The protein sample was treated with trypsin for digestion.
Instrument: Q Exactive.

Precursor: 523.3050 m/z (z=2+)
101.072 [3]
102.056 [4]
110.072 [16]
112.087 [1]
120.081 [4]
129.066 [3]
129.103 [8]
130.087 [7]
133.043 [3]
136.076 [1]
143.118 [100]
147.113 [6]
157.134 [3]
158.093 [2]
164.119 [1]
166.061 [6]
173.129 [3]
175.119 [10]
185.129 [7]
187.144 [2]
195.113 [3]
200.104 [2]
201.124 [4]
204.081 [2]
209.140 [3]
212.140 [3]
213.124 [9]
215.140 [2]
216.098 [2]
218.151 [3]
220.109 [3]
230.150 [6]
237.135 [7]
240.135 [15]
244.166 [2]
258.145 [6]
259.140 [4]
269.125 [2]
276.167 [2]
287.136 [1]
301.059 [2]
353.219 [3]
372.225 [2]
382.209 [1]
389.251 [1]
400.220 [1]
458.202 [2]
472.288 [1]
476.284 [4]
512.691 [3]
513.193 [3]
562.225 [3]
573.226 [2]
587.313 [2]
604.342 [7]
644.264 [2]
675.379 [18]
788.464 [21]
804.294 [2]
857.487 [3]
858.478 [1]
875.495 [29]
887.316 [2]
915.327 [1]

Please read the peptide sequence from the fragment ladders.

The precursor m/z of 523.3050 at charge 2+ translates to a neutral mass of 1044.595 Da.

Stepping through the y ions from the C-terminus, beginning from water plus a proton (19.018):
y1 175.119: +156.101 = R
y2 276.167: +101.048 = T
y3 389.251: +113.084 = L/I
y4 476.284: +87.033 = S
y5 604.342: +128.058 = Q
y6 675.379: +71.037 = A
y7 788.464: +113.085 = L/I
y8 875.495: +87.031 = S
Gap between the last y ion and the whole peptide (MH+): 170.11 = L/I with the terminal +57.02

This spectrum was matched to (+57.02)-ISLAQSLTR, which has a computed mass of 1044.593 Da. Caveat: nothing in these steps tells L from I.

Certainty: probable, 85%
Ions assigned:
mz,ion
101.07,immonium Q
112.09,immonium R-NH3
143.12,a1+
157.13,int(LA-CO)
158.09,y1-NH3+
173.13,int(SL-CO)
175.12,y1+
185.13,int(LA)
187.14,int(LT-CO)
200.10,int(AQ)
201.12,int(SL)
215.14,int(LT)
216.10,int(QS)
230.15,a2+
240.14,b2-H2O+
258.15,b2+
259.14,y2-NH3+
269.13,int(AQS-H2O)
276.17,y2+
287.14,int(AQS)
353.22,b3-H2O+
372.23,y3-NH3+
389.25,y3+
400.22,int(SLAQ)
476.28,y4+
587.31,y5-NH3+
604.34,y5+
675.38,y6+
788.46,y7+
857.49,y8-H2O+
875.50,y8+